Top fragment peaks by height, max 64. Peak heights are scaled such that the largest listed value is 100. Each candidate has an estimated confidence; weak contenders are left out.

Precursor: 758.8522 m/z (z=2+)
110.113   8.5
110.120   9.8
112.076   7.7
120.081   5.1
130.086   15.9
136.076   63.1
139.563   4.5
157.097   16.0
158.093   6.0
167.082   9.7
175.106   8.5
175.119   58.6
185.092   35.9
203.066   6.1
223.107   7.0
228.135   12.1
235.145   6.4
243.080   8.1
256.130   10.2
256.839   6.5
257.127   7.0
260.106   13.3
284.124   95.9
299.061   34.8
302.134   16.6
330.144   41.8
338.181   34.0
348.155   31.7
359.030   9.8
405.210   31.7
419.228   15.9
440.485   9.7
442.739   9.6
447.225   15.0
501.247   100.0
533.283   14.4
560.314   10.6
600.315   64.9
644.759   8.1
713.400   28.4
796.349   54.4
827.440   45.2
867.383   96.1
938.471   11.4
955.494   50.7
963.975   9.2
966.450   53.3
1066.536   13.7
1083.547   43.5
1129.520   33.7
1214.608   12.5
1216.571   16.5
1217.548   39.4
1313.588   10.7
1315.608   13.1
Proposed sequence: DSVMQQNLVYYR with an M+1 precursor
Assignment confidence: 90%
Modifications: none | Measured neutral mass: 1515.690 Da (M+1 peak)
Interpreted peaks: 136.076 (Imm-Y) | 158.093 (y1-NH3) | 175.119 (y1) | 203.066 (b2) | 228.135 (internal-NL) | 260.106 (internal-MQ) | 284.124 (b3-H2O) | 302.134 (b3) | 338.181 (y2) | 501.247 (y3) | 600.315 (y4) | 713.400 (y5) | 827.440 (y6) | 938.471 (y7-NH3) | 955.494 (y7) | 1066.536 (y8-NH3) | 1083.547 (y8) | 1214.608 (y9)

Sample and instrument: Sample species: Homo sapiens. enzyme=trypsin. These are HCD spectra.